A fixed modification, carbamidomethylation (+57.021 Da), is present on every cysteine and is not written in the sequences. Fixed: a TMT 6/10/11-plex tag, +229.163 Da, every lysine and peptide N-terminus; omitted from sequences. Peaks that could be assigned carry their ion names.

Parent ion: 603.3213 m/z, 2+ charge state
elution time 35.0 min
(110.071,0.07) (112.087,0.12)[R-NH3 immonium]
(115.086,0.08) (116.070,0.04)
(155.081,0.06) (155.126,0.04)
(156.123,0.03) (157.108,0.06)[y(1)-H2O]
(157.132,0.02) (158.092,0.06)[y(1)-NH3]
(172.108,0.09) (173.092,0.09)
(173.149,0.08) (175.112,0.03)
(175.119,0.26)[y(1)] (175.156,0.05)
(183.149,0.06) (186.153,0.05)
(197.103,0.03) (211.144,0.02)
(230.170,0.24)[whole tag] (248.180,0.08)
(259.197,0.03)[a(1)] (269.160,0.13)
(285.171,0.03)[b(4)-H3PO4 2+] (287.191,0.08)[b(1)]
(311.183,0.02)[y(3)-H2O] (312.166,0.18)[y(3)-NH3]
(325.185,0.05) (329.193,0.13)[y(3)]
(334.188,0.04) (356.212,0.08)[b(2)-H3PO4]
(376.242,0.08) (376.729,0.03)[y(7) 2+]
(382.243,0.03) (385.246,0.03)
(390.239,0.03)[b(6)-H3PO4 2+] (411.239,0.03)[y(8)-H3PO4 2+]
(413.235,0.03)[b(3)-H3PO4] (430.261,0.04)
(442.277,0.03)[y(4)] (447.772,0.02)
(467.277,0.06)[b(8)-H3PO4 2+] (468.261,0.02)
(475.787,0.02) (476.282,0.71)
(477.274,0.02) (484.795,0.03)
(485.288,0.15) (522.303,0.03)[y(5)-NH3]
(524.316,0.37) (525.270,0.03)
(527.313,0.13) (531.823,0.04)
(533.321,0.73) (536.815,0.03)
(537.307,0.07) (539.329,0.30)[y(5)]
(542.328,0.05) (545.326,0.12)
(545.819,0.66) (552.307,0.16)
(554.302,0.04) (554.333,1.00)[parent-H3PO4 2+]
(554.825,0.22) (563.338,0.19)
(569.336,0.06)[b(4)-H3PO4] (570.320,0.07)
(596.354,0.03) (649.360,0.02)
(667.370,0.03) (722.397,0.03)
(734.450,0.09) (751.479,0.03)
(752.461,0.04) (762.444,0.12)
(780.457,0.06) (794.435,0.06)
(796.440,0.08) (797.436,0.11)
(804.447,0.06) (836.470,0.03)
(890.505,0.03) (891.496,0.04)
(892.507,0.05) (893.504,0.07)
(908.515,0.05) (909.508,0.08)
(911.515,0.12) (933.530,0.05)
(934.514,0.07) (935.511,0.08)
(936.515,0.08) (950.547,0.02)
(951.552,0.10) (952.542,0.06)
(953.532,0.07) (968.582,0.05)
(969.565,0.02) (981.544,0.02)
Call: GS[Phospho]GRPLPGR
Reliability: 99%
Other contenders: n/a
Elemental formula: C45[13C]4H86N16[15N]O16P
Theoretical neutral mass: 1204.6281 Da
Backbone bonds with an ion: 6 of 8
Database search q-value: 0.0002
Protein match: Nucleolar protein 9 (NOP9, Q86U38)
Taxon: Homo sapiens
Neutral mass: 1204.628 Da
Order not shown by the fragments: G3-R4, P7-G8

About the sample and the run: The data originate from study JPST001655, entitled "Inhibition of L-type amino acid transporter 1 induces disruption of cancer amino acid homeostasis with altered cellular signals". Organism of origin: Homo sapiens. Digested with trypsin. MS used: Q Exactive.